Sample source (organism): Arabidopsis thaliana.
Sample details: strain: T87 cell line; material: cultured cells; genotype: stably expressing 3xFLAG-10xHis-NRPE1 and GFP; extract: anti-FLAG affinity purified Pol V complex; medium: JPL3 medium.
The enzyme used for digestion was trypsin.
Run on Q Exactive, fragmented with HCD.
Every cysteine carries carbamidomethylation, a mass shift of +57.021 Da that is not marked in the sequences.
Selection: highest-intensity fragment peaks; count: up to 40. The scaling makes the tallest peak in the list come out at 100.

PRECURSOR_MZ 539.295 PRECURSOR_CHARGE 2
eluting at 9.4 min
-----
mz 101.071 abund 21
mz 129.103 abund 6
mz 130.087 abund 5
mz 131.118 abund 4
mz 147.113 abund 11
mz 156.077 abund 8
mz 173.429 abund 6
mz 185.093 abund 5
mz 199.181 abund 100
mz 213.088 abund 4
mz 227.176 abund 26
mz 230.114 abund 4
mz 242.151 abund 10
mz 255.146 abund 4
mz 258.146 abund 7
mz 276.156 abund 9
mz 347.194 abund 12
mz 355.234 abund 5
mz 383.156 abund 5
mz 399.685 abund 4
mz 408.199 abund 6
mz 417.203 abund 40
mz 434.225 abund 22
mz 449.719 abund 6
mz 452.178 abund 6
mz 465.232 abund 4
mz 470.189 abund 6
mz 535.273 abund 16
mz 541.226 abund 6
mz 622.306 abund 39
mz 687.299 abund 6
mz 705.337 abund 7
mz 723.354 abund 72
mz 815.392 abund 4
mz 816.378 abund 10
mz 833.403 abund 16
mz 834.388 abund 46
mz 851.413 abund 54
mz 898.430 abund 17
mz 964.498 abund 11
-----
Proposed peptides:
#1 LLQTSTSAEK [0.99]
Calculated monoisotopic mass: 1076.5714 Da
Explained intensity: 83%
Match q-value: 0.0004
Protein: Proteasome subunit alpha type-4-A (PAC1, O81148)
Position in protein: 55-64
Neutral mass: 1076.575 Da
Fragment ions: 101.071 imm Q | 129.103 y1-H2O | 130.087 y1-NH3 | 147.113 y1 | 199.181 a2 | 227.176 b2 | 230.114 int(QT) | 242.151 int(LQ) | 258.146 y2-H2O | 276.156 y2 | 347.194 y3 | 355.234 b3 | 417.203 y4-NH3 | 434.225 y4 | 535.273 y5 | 622.306 y6 | 705.337 y7-H2O | 723.354 y7 | 833.403 y8-H2O | 834.388 y8-NH3 | 851.413 y8 | 964.498 y9